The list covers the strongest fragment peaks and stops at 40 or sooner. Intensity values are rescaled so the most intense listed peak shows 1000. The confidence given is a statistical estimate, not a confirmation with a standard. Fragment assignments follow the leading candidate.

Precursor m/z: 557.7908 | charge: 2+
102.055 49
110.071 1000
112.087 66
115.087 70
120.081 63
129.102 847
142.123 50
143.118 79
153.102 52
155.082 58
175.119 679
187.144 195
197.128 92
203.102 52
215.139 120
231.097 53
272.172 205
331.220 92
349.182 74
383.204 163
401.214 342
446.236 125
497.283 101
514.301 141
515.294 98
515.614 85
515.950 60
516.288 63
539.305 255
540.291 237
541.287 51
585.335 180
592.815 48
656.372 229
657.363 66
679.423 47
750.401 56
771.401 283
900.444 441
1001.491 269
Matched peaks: 102.055: imm. E | 112.087: imm. R-NH3 | 175.119: y1 | 187.144: a2 | 197.128: b2-H2O | 203.102: internal-TE-CO | 215.139: b2 | 231.097: internal-TE | 272.172: y2 | 383.204: y3-H2O | 401.214: y3 | 514.301: y4 | 585.335: y5 | 656.372: y6 | 771.401: y7 | 900.444: y8 | 1001.491: y9
Proposed peptides:
1) ITEDAALEPR - 0.99
Calculated mass: 1113.5666 Da | Bonds covered: 9 of 9 | Organism: Akkermansia muciniphila | Measured neutral mass: 1113.567 Da | Order taken from the database: none

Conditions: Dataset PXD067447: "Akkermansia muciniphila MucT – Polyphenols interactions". Sample: Akkermansia muciniphila ATCC BAA-835. Conditions of this sample: strain: MucT (ATCC BAA-835); material: cells; medium: basal medium; treatment: vehicle control; time: 21 h. Digestion protease: trypsin. Spectra from Orbitrap Exploris 480, fragmentation method HCD.